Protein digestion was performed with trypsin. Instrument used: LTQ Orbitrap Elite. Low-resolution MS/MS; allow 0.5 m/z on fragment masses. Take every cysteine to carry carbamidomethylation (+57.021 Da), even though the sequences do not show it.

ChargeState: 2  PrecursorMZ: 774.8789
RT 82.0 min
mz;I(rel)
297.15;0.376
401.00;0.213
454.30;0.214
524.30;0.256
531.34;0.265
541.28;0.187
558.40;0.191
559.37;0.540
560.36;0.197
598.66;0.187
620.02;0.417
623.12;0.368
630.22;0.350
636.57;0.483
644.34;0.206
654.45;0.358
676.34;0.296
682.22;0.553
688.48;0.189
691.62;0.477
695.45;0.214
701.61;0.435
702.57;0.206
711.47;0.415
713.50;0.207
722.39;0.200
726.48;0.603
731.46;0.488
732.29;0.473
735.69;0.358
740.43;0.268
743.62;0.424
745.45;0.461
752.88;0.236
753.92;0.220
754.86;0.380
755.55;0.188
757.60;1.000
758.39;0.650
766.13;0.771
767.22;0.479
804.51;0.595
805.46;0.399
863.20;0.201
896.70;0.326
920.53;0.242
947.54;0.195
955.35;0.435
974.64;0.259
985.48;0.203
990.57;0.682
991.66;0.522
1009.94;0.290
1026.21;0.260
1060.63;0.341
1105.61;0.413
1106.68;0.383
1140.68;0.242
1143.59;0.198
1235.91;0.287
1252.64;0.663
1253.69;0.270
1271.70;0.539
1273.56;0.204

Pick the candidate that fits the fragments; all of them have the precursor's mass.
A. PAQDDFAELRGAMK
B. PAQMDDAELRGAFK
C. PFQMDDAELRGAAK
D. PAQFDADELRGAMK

Candidate D: PAQFDADELRGAMK.

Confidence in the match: confident
Labelled peaks: 804.51 = y7; 990.57 = y9; 1105.61 = y10; 1252.64 = y11; 726.48 = y13++; 297.15 = b3; 559.37 = b5; 630.22 = b6; 745.45 = b7; 1143.59 = b10; 1271.70 = b12; 636.57 = b12++; 541.28 = b5-H2O; 531.34 = a5; 766.13 = prec-H2O++; 560.36 = b5 isotope; 805.46 = y7 isotope; 991.66 = y9 isotope